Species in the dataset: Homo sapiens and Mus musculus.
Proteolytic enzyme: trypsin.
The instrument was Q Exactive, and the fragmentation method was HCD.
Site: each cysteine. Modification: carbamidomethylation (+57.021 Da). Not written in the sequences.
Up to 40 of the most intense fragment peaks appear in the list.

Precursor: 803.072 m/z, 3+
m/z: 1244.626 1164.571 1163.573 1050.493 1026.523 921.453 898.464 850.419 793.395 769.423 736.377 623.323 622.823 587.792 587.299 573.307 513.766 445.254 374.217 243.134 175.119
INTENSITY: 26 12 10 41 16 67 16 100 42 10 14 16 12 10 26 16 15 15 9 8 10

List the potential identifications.
1. QLRELEEQFALEAGGYQAGAAR: very high

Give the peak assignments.
175.119 [y1], 243.134 [internal EL], 374.217 [y4], 445.254 [y5], 513.766 [b8²⁺], 573.307 [y6], 587.299 [b9²⁺], 622.823 [b10²⁺], 623.323 [b10²⁺ M+1], 736.377 [y7], 769.423 [b6], 793.395 [y8], 850.419 [y9], 898.464 [b7], 921.453 [y10], 1026.523 [b8], 1050.493 [y11], 1163.573 [y12], 1164.571 [y12 M+1], 1244.626 [b10]

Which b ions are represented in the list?
b6, b7, b8, b9 and b10.

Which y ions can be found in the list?
y1, y4, y5, y6, y7, y8, y9, y10, y11 and y12.

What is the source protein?
Peripherin (PRPH, P41219, Homo sapiens), residues 339 to 360; number of other genes with the same peptide: 1.

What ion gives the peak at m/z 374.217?
That peak, m/z 374.217, is y4: the last 4 residues (GAAR), charge 1+.